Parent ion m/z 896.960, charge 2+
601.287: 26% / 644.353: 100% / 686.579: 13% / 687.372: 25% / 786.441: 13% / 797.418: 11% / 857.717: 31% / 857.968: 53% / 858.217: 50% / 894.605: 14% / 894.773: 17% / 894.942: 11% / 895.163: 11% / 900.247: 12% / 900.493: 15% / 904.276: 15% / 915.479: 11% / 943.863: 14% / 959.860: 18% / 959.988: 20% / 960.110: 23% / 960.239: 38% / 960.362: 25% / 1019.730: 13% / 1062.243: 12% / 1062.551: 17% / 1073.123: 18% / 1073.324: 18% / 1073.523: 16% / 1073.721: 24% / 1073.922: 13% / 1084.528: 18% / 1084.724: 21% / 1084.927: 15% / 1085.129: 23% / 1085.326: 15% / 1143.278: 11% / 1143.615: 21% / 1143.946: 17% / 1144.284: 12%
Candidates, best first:
1. KFDDPKFEVIDKPQS: 90%
Elemental formula: C82H125N19O26
Matched intensity: 19%
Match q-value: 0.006
Organism: Mus musculus
Neutral mass: 1791.905 Da
Fragment ions: {"644.35": "y11(2+)", "687.37": "y6", "1062.55": "y9", "786.44": "y7", "915.48": "y8"}

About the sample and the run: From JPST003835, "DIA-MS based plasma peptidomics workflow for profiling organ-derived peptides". organism=Mus musculus. The peptides went into the measurement without being digested by a protease. Instrument: timsTOF HT.